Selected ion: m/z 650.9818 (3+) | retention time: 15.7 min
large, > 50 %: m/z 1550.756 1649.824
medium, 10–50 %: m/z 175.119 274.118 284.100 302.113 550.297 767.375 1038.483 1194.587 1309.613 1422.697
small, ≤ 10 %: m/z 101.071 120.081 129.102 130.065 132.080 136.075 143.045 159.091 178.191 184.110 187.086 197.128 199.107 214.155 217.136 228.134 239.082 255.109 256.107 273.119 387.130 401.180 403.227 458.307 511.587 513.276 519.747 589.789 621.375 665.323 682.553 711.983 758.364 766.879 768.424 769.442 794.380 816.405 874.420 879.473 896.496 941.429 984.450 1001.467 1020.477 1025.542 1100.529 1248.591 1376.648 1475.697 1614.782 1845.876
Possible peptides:
  DWVQLDRPFEDFIDR | 99%
Formula: C89H127N23O27
Monoisotopic mass: 1949.9272 Da
Mass error: -1.8 ppm
Share of listed intensity explained: 78%
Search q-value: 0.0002
Observed mass: 1949.924 Da
Identified fragments:
m/z 1649.82: y13
m/z 1550.76: y12
m/z 274.12: a2
m/z 1422.70: y11
m/z 302.11: b2
m/z 1194.59: y9
m/z 175.12: y1
m/z 550.30: y4
m/z 1038.48: y8
m/z 767.38: y12-NH3++
m/z 1309.61: y10
m/z 284.10: b2-H2O
m/z 120.08: imm(F)
m/z 766.88: y12-H2O++
m/z 665.32: y5
m/z 228.13: int VQ
m/z 941.43: y7
m/z 401.18: b3
m/z 273.12: y2-NH3
m/z 159.09: imm(W)
m/z 1020.48: y8-H2O
m/z 816.41: y13-H2O++
m/z 101.07: imm(Q)
m/z 513.28: int QLDR
m/z 403.23: y3
m/z 519.75: y8++

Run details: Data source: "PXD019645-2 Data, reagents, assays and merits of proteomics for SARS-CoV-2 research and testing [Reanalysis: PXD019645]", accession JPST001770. The protein sample was treated with trypsin for digestion. Analysis was carried out on Orbitrap Fusion Lumos.